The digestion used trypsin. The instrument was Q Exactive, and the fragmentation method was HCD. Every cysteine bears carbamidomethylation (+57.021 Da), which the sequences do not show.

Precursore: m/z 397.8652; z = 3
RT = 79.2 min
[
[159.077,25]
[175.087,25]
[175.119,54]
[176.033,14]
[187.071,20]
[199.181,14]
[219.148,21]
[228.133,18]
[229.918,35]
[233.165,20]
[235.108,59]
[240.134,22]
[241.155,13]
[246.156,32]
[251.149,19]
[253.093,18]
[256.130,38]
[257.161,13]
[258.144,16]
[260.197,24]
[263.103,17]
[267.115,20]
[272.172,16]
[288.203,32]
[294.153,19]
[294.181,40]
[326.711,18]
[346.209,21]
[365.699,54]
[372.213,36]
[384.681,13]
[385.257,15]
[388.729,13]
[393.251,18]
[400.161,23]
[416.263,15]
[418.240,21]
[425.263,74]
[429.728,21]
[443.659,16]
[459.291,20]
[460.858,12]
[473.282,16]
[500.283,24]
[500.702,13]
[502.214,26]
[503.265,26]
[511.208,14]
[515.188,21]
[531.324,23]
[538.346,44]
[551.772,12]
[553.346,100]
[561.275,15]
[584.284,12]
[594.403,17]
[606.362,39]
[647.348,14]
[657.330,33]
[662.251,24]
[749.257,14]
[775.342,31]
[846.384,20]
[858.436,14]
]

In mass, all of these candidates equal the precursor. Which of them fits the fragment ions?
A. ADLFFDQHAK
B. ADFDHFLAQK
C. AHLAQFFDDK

Candidate B, ADFDHFLAQK. How many b and y ions match? 2 for A, 9 for B and 0 for C.

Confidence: almost certain, 99%
Peak assignments:
a2+: 159.077
b2+: 187.071
y2-H2O+: 257.161
y2-NH3+: 258.144
y3+: 346.209
y6++: 372.213
y7++: 429.728
y4+: 459.291
y8++: 503.265
y9-H2O++: 551.772
y5+: 606.362
b7+: 846.384
y7+: 858.436